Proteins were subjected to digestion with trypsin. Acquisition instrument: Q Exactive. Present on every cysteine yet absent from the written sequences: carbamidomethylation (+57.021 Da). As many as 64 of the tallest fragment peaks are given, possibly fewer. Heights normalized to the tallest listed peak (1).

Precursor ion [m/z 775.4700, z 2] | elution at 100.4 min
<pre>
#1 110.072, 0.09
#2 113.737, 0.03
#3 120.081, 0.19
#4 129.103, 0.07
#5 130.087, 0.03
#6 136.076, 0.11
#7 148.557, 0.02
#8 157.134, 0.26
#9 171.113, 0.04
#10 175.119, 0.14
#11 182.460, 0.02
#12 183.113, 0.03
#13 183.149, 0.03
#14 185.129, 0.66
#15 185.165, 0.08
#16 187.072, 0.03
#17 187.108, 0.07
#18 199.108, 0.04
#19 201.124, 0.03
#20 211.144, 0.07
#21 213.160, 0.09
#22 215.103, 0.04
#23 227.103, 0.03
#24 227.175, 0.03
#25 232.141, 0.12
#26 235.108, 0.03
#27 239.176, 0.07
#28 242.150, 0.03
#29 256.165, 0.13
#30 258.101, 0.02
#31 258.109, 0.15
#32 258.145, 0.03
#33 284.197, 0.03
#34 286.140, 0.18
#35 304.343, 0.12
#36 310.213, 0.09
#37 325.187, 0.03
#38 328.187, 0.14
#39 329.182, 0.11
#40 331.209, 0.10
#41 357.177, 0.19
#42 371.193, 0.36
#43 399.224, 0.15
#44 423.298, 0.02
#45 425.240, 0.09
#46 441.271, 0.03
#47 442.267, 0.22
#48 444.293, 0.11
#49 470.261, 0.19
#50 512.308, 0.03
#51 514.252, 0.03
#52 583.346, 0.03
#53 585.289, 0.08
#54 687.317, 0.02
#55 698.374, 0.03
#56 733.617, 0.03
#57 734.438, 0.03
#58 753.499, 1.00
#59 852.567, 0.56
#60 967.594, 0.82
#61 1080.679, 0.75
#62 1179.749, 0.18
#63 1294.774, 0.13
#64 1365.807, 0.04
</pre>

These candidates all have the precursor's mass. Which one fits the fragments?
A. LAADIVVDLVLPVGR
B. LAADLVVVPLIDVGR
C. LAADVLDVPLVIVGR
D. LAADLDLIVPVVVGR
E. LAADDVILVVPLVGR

C
For the b and y ions, the match counts are 12 for A, 11 for B, 17 for C, 9 for D and 13 for E.

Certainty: very high
Assigned peaks:
175.119 y1
232.141 y2
331.209 y3
444.293 y4
753.499 y7
852.567 y8
967.594 y9
1080.679 y10
1179.749 y11
1294.774 y12
1365.807 y13
185.129 b2
256.165 b3
371.193 b4
470.261 b5
583.346 b6
698.374 b7
157.134 a2
442.267 a5
183.149 internal-PL-28
185.165 internal-VL-28
187.072 internal-AD
187.108 internal-DV-28
211.144 internal-PL
213.160 internal-VL
215.103 internal-DV
258.109 internal-AAD
286.140 internal-ADV
310.213 internal-VPL
328.187 internal-DVL
357.177 internal-AADV
399.224 internal-ADVL
423.298 internal-PLVI
425.240 internal-LDVP